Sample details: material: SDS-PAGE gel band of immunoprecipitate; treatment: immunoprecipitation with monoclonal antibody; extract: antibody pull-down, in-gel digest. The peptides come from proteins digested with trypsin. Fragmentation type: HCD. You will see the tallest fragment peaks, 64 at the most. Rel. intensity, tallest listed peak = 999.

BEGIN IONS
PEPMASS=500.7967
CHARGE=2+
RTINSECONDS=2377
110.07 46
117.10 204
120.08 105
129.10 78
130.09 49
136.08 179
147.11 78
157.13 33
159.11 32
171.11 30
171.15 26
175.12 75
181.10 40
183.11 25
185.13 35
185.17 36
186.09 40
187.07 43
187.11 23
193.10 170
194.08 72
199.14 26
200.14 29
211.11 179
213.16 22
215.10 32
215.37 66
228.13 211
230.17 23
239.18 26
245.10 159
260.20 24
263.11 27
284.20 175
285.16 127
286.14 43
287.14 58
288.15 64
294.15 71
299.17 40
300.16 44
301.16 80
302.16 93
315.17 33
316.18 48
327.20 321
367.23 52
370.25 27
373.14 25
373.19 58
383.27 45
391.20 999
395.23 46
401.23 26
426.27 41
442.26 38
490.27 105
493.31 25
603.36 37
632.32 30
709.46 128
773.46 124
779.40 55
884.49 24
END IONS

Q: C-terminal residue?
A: K, lysine.

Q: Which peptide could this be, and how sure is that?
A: VQGLLVPM(ox)K (firm, 99%)

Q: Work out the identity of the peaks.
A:
  129.10 y1-H2O
  130.09 y1-NH3
  147.11 y1
  200.14 a2
  211.11 b2-NH3
  228.13 b2
  284.20 internal GLL
  285.16 b3
  294.15 y2
  299.17 internal QGL
  327.20 y3-CH4SO
  373.19 y3-H2O
  383.27 internal GLLV
  391.20 y3
  426.27 y4-CH4SO
  490.27 y4
  493.31 b5-H2O
  603.36 y5
  709.46 y7-CH4SO
  773.46 y7
  884.49 y8-NH3

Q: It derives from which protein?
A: Nuclear pore complex protein Nup214 (NUP214, P35658, Homo sapiens), residues 84 to 92.